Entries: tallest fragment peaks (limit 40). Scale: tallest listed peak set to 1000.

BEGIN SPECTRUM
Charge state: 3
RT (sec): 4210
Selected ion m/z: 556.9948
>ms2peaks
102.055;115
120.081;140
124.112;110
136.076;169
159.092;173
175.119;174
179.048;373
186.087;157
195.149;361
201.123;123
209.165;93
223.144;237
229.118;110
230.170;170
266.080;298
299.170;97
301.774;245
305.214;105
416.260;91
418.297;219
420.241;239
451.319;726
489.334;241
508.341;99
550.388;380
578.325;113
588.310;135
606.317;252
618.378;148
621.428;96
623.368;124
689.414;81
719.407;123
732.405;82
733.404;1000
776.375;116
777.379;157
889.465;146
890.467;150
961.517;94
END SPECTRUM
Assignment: [TMTpro]-LAEDIDSAVK[TMTpro]
Match confidence: 0.99
Formula: C61[13C]14H127N13[15N]4O24
Mass error: +2.1 ppm
Share of listed intensity explained: 39%
Cleavages seen: 8 of 9
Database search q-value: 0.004
Peak identities: 451.32 -> y1; 550.39 -> y2; 621.43 -> y3; 418.30 -> b1; 489.33 -> b2; 618.38 -> b3; 733.40 -> b4; 961.52 -> b6; 102.06 -> immonium E; 305.21 -> tag ion

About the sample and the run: Sample organism: Arabidopsis thaliana. The study asks how autophagy contributes to acquired thermotolerance in Arabidopsis lacking the HSP70 co-chaperone FES1a. atg7 and atg7 fes1a seedlings were heat-acclimated, exposed to lethal heat stress and allowed to recover for 24 h, with unstressed seedlings as controls, in three biological replicates. Proteomes were compared by TMT quantitative proteomics. Sample conditions: material: seedlings; medium: MS solid medium. Protease: trypsin. Precursors were fragmented using HCD; instrument: Q Exactive HF.